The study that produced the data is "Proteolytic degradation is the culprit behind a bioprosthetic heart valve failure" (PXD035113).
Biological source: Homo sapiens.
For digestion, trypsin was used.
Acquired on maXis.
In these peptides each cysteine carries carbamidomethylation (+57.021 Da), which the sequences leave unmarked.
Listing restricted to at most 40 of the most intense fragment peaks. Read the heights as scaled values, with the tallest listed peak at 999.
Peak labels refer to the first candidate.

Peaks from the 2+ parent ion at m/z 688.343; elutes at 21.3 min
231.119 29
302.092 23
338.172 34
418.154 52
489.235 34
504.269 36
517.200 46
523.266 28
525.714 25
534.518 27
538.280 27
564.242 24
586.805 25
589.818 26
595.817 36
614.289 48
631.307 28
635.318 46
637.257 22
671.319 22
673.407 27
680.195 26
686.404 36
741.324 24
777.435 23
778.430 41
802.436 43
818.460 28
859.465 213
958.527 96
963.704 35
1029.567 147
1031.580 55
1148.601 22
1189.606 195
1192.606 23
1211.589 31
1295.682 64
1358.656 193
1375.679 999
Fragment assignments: 673.407 = y5 | 802.436 = y6 +E | 859.465 = y7 +G | 958.527 = y8 +V | 1029.567 = y9 +A | 1189.606 = y10 +C | 418.154 = b3 +WCA | 1375.679 = prec
What it could be:
#1 WCAVGEQELRK (prob. 99%)
Elemental formula: C59H94N18O18S; Theoretical neutral mass: 1374.6714 Da; Cleavages seen: 6 of 10; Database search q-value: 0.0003; Termini: one end was not made by the enzyme